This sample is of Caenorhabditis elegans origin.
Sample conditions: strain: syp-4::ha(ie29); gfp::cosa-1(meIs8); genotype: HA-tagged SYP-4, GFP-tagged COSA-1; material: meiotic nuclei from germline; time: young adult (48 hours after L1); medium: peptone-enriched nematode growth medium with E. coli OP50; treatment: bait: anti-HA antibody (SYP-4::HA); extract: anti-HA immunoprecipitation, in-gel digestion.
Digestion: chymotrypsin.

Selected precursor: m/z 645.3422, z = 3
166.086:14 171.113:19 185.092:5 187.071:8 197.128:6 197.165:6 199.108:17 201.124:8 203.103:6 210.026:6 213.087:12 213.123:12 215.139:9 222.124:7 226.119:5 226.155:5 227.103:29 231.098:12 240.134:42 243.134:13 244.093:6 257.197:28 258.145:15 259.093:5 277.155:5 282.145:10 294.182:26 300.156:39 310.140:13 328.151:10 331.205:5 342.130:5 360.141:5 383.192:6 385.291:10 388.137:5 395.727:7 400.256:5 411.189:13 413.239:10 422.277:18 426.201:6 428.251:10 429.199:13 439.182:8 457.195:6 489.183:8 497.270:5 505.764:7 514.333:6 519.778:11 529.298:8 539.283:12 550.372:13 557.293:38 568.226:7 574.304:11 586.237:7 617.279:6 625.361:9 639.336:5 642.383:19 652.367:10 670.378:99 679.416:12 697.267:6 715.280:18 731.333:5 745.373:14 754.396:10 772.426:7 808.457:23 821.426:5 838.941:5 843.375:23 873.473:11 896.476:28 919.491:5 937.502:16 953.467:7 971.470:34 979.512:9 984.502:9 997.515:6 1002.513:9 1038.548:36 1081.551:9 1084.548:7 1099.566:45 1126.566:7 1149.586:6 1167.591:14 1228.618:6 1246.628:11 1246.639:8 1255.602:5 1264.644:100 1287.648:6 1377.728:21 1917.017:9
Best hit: KEGLELPETEEEKKKF
Est. probability: 0.99
PTMs: none | Formula: C86H140N20O30 | Calculated monoisotopic mass: 1933.0044 Da | Precursor error: +0.2 ppm | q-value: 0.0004 | Termini: one end was not made by the enzyme
Fragment annotation: y1 = 166.086; y2 = 294.182; y3 = 422.277; y4 = 550.372; y5 = 679.416; y6 = 808.457; y7 = 937.502; y8 = 1038.548; y8 2+ = 519.778; y9 = 1167.591; y10 = 1264.644; y11 = 1377.728; y14 2+ = 838.941; b2 = 258.145; b4 = 428.251; b5 = 557.293; b6 = 670.378; b8 = 896.476; b9 = 997.515; b10 = 1126.566; b11 = 1255.602; y2-NH3 = 277.155; y5-H2O 2+ = 331.205; y6-H2O 2+ = 395.727; y7-H2O = 919.491; y9-H2O = 1149.586; y10-H2O = 1246.628; y12-NH3 2+ = 745.373; b2-H2O = 240.134; b5-H2O = 539.283; b6-H2O = 652.367; b9-H2O = 979.512; a4 = 400.256; a5 = 529.298; a6 = 642.383; parent-H2O 3+ = 639.336; internal-GL = 171.113; internal-EG = 187.071; internal-PE-CO = 199.108; internal-ET-CO = 203.103; internal-ET-H2O = 213.087; internal-LE-CO = 215.139; internal-PE = 227.103; internal-ET = 231.098; internal-LE = 243.134; internal-KK = 257.197; internal-EE = 259.093; internal-EGL-H2O = 282.145; internal-EGL = 300.156; internal-PET-H2O = 310.140; internal-PET = 328.151; internal-ETE-H2O = 342.130; internal-ETE = 360.141; internal-KKK = 385.291; internal-EEE = 388.137; internal-GLEL = 413.239; internal-EGLE = 429.199; internal-PETE = 457.195; internal-ETEE = 489.183; internal-EKKK = 514.333; internal-PETEE = 586.237; internal-PETEEE = 715.280